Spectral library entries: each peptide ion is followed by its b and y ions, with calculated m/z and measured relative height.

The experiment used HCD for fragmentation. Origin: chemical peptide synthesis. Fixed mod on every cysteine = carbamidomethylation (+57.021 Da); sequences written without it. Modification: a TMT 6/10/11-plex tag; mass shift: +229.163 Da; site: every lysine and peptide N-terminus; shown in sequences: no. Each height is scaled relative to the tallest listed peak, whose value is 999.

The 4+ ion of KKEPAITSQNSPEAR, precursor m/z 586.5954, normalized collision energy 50
175.12 709 y1
236.63 110 y4++
246.16 999 y2
294.22 50 b1++
315.57 80 b2+++
358.58 320 b3+++
375.20 210 y3
390.93 380 b4+++
414.61 400 b5+++
452.31 60 b6+++
472.25 460 y4
472.85 80 b2++
485.99 30 b7+++
537.37 400 b3++
559.28 270 y5
585.89 290 b4++
587.43 160 b1
621.41 529 b5++
673.33 240 y6
677.95 80 b6++
728.48 40 b7++
801.38 60 y7
888.42 80 y8
989.46 40 y9
1170.78 30 b4

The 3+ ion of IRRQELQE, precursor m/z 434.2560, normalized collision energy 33
148.06 656 y1
276.12 114 y2
328.23 86 b3++
392.26 285 b4++
456.78 999 b5++
513.32 656 b6++
577.35 428 b7++

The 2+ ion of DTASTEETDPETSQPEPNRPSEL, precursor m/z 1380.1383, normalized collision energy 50
132.10 10 y1
261.14 20 y2
345.20 999 b1
348.18 40 y3
445.23 160 y4
446.24 509 b2
517.28 340 b3
601.33 40 y5
604.31 270 b4
705.36 100 b5
812.43 160 y7
834.40 130 b6
963.45 70 b7
1038.52 50 y9
1179.52 60 b9
1354.66 20 y12
1580.76 40 y14

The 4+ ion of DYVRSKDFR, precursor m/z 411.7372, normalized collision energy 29
175.12 40 y1
322.19 480 y2
345.20 120 b1
382.22 20 b4++
433.92 190 y8+++
441.26 80 y5++
441.59 999 b7+++
490.61 30 b8+++
508.26 70 b2

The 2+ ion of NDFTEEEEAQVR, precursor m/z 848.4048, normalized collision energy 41
175.12 949 y1
274.19 170 y2
344.21 370 b1
402.25 90 y3
459.24 999 b2
473.28 519 y4
602.33 230 y5
606.31 400 b3
707.36 220 b4
731.37 180 y6
836.40 490 b5
860.41 220 y7
965.44 380 b6
989.45 140 y8
1090.50 110 y9
1094.48 300 b7
1223.53 190 b8
1237.57 270 y10
1352.60 70 y11

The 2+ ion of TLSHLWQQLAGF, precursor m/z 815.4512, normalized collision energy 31
166.09 10 y1
223.11 20 y2
294.14 10 y3
444.30 20 b2
484.28 120 b6++
531.33 30 b3
535.29 20 y5
548.31 400 b7++
612.34 999 b8++
663.35 10 y6
668.39 160 b4
668.88 450 b9++
704.40 230 b10++
732.91 80 b11++
781.48 200 b5
967.56 80 b6
1095.61 60 b7
1223.67 10 b8